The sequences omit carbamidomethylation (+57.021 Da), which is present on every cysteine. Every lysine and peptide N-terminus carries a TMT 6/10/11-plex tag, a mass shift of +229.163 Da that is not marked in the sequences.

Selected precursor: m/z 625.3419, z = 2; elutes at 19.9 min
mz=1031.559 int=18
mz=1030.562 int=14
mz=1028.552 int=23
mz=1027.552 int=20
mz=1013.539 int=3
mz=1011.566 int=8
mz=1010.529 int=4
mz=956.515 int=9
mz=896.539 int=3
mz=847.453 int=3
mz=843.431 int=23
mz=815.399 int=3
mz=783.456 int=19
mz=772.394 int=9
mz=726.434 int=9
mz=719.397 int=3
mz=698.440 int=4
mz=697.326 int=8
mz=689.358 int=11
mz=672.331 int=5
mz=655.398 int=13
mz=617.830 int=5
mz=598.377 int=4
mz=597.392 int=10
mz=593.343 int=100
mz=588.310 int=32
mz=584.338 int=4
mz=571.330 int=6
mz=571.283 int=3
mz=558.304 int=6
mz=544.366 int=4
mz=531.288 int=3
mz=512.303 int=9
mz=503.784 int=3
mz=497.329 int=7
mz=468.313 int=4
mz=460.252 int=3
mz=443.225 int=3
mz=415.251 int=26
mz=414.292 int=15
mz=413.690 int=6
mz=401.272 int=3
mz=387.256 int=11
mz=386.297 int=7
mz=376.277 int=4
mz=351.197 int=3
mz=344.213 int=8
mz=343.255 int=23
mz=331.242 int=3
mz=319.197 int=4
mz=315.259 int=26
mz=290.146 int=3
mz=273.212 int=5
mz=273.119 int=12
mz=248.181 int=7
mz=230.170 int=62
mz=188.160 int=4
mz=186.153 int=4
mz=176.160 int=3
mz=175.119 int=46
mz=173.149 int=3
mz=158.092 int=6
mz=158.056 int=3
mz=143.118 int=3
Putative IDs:
#1 LAM[+15.9949]TGAGIDR (prob. 0.99)
Mods: oxidation on M3
Formula: C49[13C]4H93N14[15N]O17S
Precursor error: -0.5 ppm
Backbone bonds with an ion: 9 of 9
Measured neutral mass: 1248.669 Da
Interpreted peaks: {"y1-NH3": 158.092, "y1": 175.119, "intact tag": 230.170, "y2-NH3": 273.119, "y2": 290.146, "a1": 315.259, "b1": 343.255, "a2": 386.297, "b2": 414.292, "y4-NH3": 443.225, "y4": 460.252, "b3-CH4SO": 497.329, "y5": 531.288, "y6-NH3": 571.283, "y6": 588.310, "prec-CH4SO^2": 593.343, "b4-CH4SO": 598.377, "b5-CH4SO": 655.398, "y7-NH3": 672.331, "y7": 689.358, "b5": 719.397, "b6-CH4SO": 726.434, "y8-CH4SO": 772.394, "b7-CH4SO": 783.456, "y9-CH4SO": 843.431, "b7": 847.453, "b8-CH4SO": 896.539, "b9-CH4SO": 1011.566}

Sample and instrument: organism=Rattus norvegicus. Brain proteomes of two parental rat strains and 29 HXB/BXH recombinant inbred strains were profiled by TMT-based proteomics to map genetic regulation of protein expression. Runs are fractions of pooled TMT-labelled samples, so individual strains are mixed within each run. The sample: material: whole brain. The protein sample was treated with trypsin for digestion. Fragmentation was carried out by HCD, with Orbitrap Fusion as the instrument.